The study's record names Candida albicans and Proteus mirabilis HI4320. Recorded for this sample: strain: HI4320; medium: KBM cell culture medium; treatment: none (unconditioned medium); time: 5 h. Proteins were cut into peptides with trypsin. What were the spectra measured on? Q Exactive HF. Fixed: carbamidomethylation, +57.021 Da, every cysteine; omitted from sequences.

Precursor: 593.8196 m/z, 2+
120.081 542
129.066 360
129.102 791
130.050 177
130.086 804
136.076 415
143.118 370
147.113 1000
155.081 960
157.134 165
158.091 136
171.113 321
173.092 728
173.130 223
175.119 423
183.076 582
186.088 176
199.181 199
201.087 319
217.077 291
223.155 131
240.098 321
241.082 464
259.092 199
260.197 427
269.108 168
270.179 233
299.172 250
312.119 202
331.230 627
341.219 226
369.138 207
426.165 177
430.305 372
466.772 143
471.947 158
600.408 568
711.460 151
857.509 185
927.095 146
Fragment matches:
  147.113 y1 +K
  260.197 y2 +L
  331.230 y3 +A
  430.305 y4 +V
  600.408 y6 +GL
  857.509 y8 +EQ
  201.087 b2 +EA
  129.102 y1-H2O
  130.086 y1-NH3
  183.076 b2-H2O
  312.119 b3-H2O
  173.092 a2
  143.118 int GL-CO
  158.091 int QG-CO
  171.113 int GL
  186.088 int QG
  241.082 int EE-H2O
  259.092 int EE
  270.179 int GLV
  299.172 int QGL
  341.219 int GLVA
Candidate: EAEEQGLVALK
Confidence: 0.99
Modifications: none
Formula: C51H87N13O19
Calculated monoisotopic mass: 1185.6241 Da
Matched intensity: 63%
Bonds covered: 7 of 10
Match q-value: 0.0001
Protein: Phosphoserine aminotransferase (serC, B4ET24)
Protein's organism: Proteus mirabilis
Precursor neutral mass: 1185.625 Da
Order taken from the database: E1-A2, E4-Q5, G6-L7